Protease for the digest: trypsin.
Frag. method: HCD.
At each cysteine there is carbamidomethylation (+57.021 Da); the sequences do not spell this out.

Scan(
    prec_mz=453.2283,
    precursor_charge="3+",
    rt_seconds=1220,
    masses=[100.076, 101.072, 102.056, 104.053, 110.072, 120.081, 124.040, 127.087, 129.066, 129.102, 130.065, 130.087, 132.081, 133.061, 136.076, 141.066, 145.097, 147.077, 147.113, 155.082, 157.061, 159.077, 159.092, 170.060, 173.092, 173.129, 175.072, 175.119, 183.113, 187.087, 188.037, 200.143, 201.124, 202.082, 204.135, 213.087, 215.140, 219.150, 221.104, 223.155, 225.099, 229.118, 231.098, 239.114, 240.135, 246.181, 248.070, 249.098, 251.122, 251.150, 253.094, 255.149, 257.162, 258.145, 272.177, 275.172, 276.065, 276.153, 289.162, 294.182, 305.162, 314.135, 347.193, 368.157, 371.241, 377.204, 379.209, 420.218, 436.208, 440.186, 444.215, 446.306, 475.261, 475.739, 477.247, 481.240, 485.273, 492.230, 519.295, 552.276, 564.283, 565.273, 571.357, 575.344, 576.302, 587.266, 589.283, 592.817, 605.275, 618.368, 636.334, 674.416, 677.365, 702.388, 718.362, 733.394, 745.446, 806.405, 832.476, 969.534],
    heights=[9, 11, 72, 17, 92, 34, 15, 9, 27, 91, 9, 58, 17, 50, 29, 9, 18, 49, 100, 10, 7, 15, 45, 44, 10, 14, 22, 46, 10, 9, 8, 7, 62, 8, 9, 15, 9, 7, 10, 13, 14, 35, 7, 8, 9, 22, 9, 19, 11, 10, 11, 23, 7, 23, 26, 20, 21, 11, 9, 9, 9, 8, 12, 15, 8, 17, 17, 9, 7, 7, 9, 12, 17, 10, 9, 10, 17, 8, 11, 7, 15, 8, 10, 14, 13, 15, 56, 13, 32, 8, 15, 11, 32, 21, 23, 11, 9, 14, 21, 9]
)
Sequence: (ac)-TSHIATETSVNR, 0.90
PTMs: acetylation on the N-terminus
Molecular formula: C55H92N18O22
Mass error: -0.2 ppm
Cleavages seen: 8 of 11
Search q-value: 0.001
Measured neutral mass: 1356.663 Da
Order not fixed by the main ion series: T1-S2, T6-E7, S9-V10
Labelled peaks: 175.12 is y1 | 289.16 is y2 | 475.26 is y4 | 576.30 is y5 | 806.41 is y7 | 231.10 is b2 | 368.16 is b3 | 481.24 is b4 | 552.28 is b5 | 213.09 is b2-H2O | 102.06 is immonium E | 110.07 is immonium H